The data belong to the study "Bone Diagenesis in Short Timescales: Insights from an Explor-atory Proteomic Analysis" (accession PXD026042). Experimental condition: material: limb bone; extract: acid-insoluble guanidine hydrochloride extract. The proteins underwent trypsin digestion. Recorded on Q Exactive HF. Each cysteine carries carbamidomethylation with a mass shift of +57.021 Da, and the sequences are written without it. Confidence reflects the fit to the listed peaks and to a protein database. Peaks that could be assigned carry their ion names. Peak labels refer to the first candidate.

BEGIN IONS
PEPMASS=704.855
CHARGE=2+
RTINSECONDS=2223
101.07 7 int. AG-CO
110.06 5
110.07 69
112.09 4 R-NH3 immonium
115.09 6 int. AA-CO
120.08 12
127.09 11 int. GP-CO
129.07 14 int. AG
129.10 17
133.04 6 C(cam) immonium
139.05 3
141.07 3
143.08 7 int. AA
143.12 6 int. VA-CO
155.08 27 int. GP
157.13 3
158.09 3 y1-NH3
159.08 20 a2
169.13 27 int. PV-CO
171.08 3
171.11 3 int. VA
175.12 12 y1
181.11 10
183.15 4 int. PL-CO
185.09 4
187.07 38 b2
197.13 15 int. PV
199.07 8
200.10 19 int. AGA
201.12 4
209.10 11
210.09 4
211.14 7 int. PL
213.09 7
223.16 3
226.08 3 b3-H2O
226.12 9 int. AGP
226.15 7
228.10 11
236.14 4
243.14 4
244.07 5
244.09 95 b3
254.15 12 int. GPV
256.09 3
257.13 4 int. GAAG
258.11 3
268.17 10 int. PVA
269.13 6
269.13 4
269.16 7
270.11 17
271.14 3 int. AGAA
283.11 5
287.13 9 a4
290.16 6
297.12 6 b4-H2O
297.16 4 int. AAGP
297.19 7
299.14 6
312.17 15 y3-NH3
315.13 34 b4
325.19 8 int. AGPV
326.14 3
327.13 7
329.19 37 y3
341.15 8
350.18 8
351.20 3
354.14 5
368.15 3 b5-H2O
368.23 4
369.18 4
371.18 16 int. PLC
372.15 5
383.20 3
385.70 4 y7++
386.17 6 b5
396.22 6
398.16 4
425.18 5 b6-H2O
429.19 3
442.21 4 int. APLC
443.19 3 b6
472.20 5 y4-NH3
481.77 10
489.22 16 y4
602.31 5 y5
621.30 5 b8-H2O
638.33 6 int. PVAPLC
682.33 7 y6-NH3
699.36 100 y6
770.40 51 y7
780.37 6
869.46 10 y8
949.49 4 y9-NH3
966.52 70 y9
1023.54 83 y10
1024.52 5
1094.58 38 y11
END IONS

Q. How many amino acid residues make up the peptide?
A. It has 15 residues.

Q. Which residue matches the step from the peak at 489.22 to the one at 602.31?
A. The gap is 113.09, which matches leucine or isoleucine (L/I), residue mass 113.08.

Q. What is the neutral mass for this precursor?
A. A neutral mass of 1407.695 Da follows from (m/z − 1.00728) × 2.

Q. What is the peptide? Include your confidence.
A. DAGAAGPVAPLCPGR [0.99]

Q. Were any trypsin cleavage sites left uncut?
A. There are none.